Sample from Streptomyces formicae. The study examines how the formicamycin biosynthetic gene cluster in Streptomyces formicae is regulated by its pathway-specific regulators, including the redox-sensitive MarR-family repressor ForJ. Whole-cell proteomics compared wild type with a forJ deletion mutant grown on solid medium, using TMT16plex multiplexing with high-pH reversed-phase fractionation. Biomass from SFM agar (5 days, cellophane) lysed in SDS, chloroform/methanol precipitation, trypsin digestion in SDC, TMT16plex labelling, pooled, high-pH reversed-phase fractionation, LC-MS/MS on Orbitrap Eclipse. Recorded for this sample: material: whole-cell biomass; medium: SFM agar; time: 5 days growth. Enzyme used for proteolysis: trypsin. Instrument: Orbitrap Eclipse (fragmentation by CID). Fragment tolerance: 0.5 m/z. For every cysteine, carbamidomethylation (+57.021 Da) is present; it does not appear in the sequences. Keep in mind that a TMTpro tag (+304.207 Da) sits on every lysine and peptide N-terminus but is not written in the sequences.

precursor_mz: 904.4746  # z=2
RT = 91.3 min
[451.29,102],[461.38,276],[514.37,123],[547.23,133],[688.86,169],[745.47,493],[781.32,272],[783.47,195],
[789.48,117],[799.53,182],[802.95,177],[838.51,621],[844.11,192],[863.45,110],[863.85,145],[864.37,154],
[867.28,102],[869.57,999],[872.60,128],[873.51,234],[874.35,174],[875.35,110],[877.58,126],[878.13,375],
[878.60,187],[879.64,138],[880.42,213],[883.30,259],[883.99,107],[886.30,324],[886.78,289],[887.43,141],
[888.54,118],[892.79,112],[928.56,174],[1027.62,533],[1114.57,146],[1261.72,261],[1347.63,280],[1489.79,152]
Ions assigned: 547.23 -> y5, 781.32 -> y7 +SF, 880.42 -> y8 +V, 1347.63 -> y12, 461.38 -> b2 +GV, 799.53 -> b5 +PQI, 928.56 -> b6 +E, 1027.62 -> b7 +V, 1114.57 -> b8 +S, 1261.72 -> b9 +F, 1489.79 -> b11 +DI, 863.45 -> y8-NH3
Peptide: GVPQIEVSFDIDAN
Conf.: almost certain
Theoretical neutral mass: 1806.9324 Da | From protein: Chaperone protein DnaK (dnaK, A0ABY3WRG9) | Position in protein: 444-457 | Species: Streptomyces formicae | Neutral mass: 1806.935 Da | Residues the ladder does not order: G1-V2, P3-I5, D10-I11, D12-N14